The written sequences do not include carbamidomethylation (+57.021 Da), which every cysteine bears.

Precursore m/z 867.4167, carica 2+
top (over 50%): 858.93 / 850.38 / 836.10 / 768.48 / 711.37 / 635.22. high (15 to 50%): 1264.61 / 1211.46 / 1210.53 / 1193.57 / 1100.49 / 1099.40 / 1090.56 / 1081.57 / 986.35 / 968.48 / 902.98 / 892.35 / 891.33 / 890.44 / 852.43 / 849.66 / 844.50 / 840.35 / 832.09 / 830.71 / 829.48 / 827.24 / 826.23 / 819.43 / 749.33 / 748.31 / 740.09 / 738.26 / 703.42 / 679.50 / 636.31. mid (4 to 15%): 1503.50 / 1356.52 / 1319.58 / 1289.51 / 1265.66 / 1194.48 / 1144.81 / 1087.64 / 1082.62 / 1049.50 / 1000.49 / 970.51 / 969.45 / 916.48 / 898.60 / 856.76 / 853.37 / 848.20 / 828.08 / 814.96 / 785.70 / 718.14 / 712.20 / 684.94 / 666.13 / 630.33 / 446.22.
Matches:
1. ETNADITVAALPM[Oxidation]DEK | probable
Modifications: oxidation on M13 | Chemical formula: C72H120N18O29S | Calculated mass: 1732.8189 Da | Mass error: -0.0 ppm | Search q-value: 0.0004 | From protein: Glucose-1-phosphate adenylyltransferase (KP509_04G056800, A0A8T2UX83) | Residues: 237-252 | Taxon: Ceratopteris richardii | Observed mass: 1732.819 Da | Order taken from the database: E1-I6, T7-V8, P12-K16
Fragment annotation: 635.22 = y5 | 636.31 = y5 isotope | 748.31 = y6 | 819.43 = y7 | 844.50 = b8 | 890.44 = y8 | 891.33 = y8 isotope | 968.48 = b10-H2O | 986.35 = b10 | 1081.57 = b11-H2O | 1082.62 = b11-H2O isotope | 1090.56 = y10 | 1099.40 = b11 | 1100.49 = b11 isotope

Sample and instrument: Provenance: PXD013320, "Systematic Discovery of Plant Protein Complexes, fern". Organism: Ceratopteris richardii. The protease used was trypsin. Spectra were acquired on Orbitrap Fusion. Fragment tolerance: 0.5 m/z.